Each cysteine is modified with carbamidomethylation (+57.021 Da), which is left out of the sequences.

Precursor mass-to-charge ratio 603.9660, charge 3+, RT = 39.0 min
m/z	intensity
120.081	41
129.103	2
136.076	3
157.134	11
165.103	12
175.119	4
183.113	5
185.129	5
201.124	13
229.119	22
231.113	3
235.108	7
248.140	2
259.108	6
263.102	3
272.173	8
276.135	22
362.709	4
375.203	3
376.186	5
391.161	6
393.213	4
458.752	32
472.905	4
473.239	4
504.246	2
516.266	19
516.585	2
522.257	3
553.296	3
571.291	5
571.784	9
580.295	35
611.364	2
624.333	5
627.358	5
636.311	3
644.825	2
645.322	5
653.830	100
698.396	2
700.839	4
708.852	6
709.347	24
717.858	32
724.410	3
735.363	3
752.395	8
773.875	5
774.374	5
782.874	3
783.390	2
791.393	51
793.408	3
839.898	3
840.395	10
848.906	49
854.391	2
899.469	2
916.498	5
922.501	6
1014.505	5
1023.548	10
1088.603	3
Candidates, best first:
#1 IDFQFQDSNSSLRPR (confident, 99%)
Modified residues: none
Calculated mass: 1808.8806 Da
Precursor mass error: -2.4 ppm
Intensity explained: 80%
Bonds covered: 9 of 14
From protein: Lysophosphatidic acid receptor 4 (LPAR4, Q99677)
Position in protein: 7-21
Species: Homo sapiens
Observed mass: 1808.876 Da
Explained peaks: 653.830 (y11 2+); 791.393 (y13 2+); 848.906 (y14 2+); 120.081 (imm F); 580.295 (y10 2+); 717.858 (y12 2+); 458.752 (y8 2+); 709.347 (y12-NH3 2+); 229.119 (b2); 276.135 (internal-FQ); 516.266 (y9 2+); 201.124 (a2); 840.395 (y14-NH3 2+); 571.784 (y10-NH3 2+); 272.173 (y2); 235.108 (internal-DF-CO); 708.852 (y12-H2O 2+); 391.161 (internal-DFQ); 1014.505 (y9-NH3); 571.291 (y10-H2O 2+); 376.186 (b3); 645.322 (y11-NH3 2+); 916.498 (y8); 175.119 (y1); 263.102 (internal-DF); 839.898 (y14-H2O 2+); 782.874 (y13-NH3 2+); 248.140 (internal-FQ-CO); 644.825 (y11-H2O 2+); 504.246 (b4); 899.469 (y8-NH3); 698.396 (y6-NH3); 611.364 (y5-NH3)

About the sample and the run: The material is from Homo sapiens. Ions fragmented via HCD.